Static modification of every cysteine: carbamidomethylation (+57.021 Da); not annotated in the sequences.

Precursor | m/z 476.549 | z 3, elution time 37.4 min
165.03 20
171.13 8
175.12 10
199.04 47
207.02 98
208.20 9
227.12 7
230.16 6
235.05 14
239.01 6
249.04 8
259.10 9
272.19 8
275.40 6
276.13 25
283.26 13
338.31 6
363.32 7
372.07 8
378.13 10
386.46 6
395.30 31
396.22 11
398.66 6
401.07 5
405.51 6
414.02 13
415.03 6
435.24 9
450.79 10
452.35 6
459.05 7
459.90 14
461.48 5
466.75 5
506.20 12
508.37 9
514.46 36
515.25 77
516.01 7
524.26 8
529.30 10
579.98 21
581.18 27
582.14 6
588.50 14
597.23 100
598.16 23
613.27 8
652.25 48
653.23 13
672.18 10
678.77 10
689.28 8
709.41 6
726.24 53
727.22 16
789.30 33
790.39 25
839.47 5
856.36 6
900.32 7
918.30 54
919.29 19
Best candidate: AYFQEHAENYR
Match probability: 0.99
Formula: C64H86N18O20; Calculated monoisotopic mass: 1426.6266 Da; Share of listed intensity explained: 44%; Bonds covered: 7 of 10; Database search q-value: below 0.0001; Protein's organism: Filifactor alocis
Fragment assignments: 175.12 is y1, 581.18 is y4, 652.25 is y5, 789.30 is y6, 395.30 is y6^2, 918.30 is y7, 459.90 is y7^2, 597.23 is y9^2, 678.77 is y10^2, 235.05 is b2, 900.32 is y7-H2O, 450.79 is y7-H2O^2, 207.02 is a2, 582.14 is y4+i, 653.23 is y5+i, 919.29 is y7+i

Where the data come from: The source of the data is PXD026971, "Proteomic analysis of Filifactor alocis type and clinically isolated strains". Origin (species): Filifactor alocis. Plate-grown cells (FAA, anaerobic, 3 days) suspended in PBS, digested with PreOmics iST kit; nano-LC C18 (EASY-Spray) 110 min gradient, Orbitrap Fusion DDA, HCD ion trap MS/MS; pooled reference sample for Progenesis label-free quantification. Recorded for this sample: material: cells; medium: fastidious anaerobe agar; time: 3 days; extract: tryptic digest (PreOmics iST). The protease used was trypsin. Fragmentation: HCD; instrument: Orbitrap Fusion. MS2 resolution: low (0.5 m/z tolerance).